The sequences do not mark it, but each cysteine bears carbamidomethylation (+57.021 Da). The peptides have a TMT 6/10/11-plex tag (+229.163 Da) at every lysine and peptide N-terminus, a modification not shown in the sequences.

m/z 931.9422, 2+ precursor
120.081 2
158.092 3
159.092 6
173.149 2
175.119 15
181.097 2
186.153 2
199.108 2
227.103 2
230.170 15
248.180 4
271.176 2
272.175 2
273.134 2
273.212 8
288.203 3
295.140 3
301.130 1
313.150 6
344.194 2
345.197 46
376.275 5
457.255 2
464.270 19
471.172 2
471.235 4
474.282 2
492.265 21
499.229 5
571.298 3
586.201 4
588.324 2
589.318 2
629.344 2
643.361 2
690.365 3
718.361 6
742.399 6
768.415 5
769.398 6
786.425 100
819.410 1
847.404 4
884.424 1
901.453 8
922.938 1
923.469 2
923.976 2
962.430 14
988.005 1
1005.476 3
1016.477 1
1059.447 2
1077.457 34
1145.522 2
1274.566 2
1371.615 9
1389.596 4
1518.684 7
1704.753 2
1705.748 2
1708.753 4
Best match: DFPEEDDPTNWLR (confident, 99%)
Chemical formula: C80[13C]4H120N19[15N]O28 | Calculated mass: 1861.8685 Da | Bond coverage: 11 of 12 | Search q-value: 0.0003 | Stretches of unproven order: P8-T9
Assignments:
- y6, 786.425
- b1, 345.197
- b7, 1077.457
- b2, 492.265
- a2, 464.270
- y1, 175.119
- tag ion, 230.170
- b6, 962.430
- y11, 1371.615
- y7, 901.453
- y12, 1518.684
- y6-17, 769.398
- internal PTN, 313.150
- imm W, 159.092
- b4, 718.361
- internal PTNW, 499.229
- y6-18, 768.415
- b5, 847.404
- internal PEEDD, 586.201
- b10, 1389.596
- y2, 288.203
- y1-17, 158.092
- a4, 690.365
- internal PTN-18, 295.140
- b3, 589.318
- y3-17, 457.255
- y4, 588.324
- internal PT, 199.108
- y2-17, 271.176
- b7-18, 1059.447
- y9, 1145.522
- internal NW-28, 273.134
- y3, 474.282
- internal PE, 227.103
- y10, 1274.566
- internal PEED, 471.172
- imm F, 120.081
- internal PT-18, 181.097
- p-18(2+), 922.938
- y7-17, 884.424
- a5, 819.410
- internal NW, 301.130
- y8, 1016.477

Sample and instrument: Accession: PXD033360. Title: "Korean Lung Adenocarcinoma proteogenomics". The specimen is from Homo sapiens. The digesting enzyme was trypsin. Tandem mass spectra were obtained on Q Exactive by means of HCD fragmentation.